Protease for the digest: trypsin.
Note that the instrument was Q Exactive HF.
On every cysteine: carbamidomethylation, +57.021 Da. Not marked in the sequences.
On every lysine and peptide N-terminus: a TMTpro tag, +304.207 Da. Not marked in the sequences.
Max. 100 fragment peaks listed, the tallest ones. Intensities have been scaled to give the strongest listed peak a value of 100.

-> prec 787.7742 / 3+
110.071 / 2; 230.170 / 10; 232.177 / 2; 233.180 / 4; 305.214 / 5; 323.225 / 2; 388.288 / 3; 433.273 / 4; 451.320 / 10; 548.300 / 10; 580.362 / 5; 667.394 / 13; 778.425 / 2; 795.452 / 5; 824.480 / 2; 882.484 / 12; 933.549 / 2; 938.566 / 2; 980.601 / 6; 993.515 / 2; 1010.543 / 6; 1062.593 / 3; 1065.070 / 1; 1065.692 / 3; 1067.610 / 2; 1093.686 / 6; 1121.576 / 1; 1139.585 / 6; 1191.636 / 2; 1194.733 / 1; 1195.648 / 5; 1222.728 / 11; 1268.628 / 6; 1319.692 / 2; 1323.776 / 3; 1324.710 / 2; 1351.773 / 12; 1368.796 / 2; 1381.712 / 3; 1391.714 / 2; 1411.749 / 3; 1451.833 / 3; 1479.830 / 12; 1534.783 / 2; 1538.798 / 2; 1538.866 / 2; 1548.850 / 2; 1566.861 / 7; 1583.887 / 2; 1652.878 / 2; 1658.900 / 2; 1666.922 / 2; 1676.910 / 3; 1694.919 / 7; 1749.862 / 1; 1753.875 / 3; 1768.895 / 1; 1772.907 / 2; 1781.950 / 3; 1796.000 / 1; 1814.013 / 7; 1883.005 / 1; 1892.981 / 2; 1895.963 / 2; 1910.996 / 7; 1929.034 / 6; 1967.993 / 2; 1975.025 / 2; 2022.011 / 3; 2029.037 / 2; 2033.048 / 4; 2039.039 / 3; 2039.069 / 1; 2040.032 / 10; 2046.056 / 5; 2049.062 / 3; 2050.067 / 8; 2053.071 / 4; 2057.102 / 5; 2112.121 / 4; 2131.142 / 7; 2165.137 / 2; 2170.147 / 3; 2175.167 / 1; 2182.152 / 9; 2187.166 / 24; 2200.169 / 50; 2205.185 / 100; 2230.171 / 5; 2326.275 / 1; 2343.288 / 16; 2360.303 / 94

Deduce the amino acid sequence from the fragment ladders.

Since the precursor at m/z 787.7742 has charge 3+, its neutral mass is 2360.301 Da.

Starting from water plus a proton (19.018), the y series reads from the C-terminus:
y1 451.320: +432.302 = K(+304.21)
y2 580.362: +129.042 = E
y3 667.394: +87.032 = S
y4 795.452: +128.058 = Q
y5 882.484: +87.032 = S
y6 1010.543: +128.059 = Q
y7 1139.585: +129.042 = E
y8 1268.628: +129.043 = E
y9 1381.712: +113.084 = L/I
y10 1814.013: +432.301 = K(+304.21)
y11 1929.034: +115.021 = D
Delta mass, final y ion to intact peptide (MH+): 432.27 = Q with the terminal +304.21

b ladder, read from the N-terminal end, beginning with a proton (1.007):
b1 433.273: +432.266 = Q with the terminal +304.21
b2 548.300: +115.027 = D
b3 980.601: +432.301 = K(+304.21)
b4 1093.686: +113.085 = L/I
b5 1222.728: +129.042 = E
b6 1351.773: +129.045 = E
b7 1479.830: +128.057 = Q
b8 1566.861: +87.031 = S
b9 1694.919: +128.058 = Q
b10 1781.950: +87.031 = S
b11 1910.996: +129.046 = E
Spacing between the final b ion and MH+ minus water: 432.30 = K(+304.21)

Peptide matched to the spectrum: QDKIEEQSQSEK, computed mass 2360.301 Da. The steps do not tell L from I, so the letters chosen there are not shown by the ladders.

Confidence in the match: confident, 99%
Matched peaks: 451.320 y(1)+ +K, 580.362 y(2)+ +E, 667.394 y(3)+ +S, 795.452 y(4)+ +Q, 882.484 y(5)+ +S, 1010.543 y(6)+ +Q, 1139.585 y(7)+ +E, 1268.628 y(8)+ +E, 1381.712 y(9)+ +I, 1814.013 y(10)+ +K, 1929.034 y(11)+ +D, 433.273 b(1)+ +Q, 548.300 b(2)+ +D, 980.601 b(3)+ +K, 1093.686 b(4)+ +I, 1222.728 b(5)+ +E, 1351.773 b(6)+ +E, 1479.830 b(7)+ +Q, 1566.861 b(8)+ +S, 1694.919 b(9)+ +Q, 1781.950 b(10)+ +S, 1910.996 b(11)+ +E, 778.425 y(4)-NH3+, 993.515 y(6)-NH3+, 1121.576 y(7)-H2O+, 1796.000 y(10)-H2O+, 1548.850 b(8)-H2O+, 1676.910 b(9)-H2O+, 1892.981 b(11)-H2O+, 1065.692 a(4)+, 1194.733 a(5)+, 1323.776 a(6)+, 1451.833 a(7)+, 1538.866 a(8)+, 1666.922 a(9)+, 1883.005 a(11)+, 305.214 whole tag